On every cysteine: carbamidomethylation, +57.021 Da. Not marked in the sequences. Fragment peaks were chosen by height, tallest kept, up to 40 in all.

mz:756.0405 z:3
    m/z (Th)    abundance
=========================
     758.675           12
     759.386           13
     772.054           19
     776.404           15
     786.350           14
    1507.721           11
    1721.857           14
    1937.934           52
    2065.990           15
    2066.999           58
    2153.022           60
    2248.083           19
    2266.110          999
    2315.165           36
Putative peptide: ISGASEK[hydroxyisobutyryl]DIVHSGLAYTM[Oxidation]ER [0.40]; else something unlisted [0.60]
Neutral mass: 2265.100 Da
Peak labels: b7+ at 759.39, b15++ at 776.40, y6+ at 786.35, y13+ at 1507.72, y14+ at 1721.86, y16+ at 1937.93, y18+ at 2065.99, y19+ at 2153.02, prec+ at 2266.11

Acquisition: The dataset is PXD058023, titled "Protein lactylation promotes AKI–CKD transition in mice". The biological source of the sample is Mus musculus. Recorded for this sample: material: kidney. Proteins were digested with trypsin. The peptides were measured on timsTOF Pro. Note that fragments of known charge are reported as if singly charged.